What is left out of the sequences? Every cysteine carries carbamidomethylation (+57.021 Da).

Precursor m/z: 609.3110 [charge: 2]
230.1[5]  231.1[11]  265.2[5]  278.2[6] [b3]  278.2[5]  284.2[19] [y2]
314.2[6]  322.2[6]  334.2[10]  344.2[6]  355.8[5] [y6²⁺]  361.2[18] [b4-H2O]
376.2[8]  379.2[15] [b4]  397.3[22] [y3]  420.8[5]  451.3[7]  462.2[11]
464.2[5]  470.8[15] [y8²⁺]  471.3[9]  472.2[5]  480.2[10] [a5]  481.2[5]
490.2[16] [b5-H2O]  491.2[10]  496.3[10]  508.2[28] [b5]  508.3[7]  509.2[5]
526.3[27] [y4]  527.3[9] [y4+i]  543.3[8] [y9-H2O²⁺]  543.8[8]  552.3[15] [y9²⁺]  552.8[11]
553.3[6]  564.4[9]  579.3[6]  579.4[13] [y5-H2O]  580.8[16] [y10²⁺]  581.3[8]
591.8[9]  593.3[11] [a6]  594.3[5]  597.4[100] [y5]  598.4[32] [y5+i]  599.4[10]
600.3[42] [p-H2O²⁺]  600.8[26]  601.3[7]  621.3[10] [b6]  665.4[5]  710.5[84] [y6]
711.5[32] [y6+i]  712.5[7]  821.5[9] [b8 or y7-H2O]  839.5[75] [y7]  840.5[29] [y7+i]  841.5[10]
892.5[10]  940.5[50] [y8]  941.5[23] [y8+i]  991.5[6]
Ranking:
#1 GGYTEIAELHK, 99%
Formula: C54H84N14O18
Calculated mass: 1216.6088 Da
Mass error: -1.1 ppm
Cleavages seen: 9 of 10
Protein's organism: Saccharomyces cerevisiae
Measured neutral mass: 1216.607 Da

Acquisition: The material is from Saccharomyces cerevisiae. The sample: strain: BY4741; material: isolated vacuoles; genotype: vps35 deletion; time: stationary phase. The digest was prepared with trypsin. MS2 resolution: low (0.5 m/z tolerance).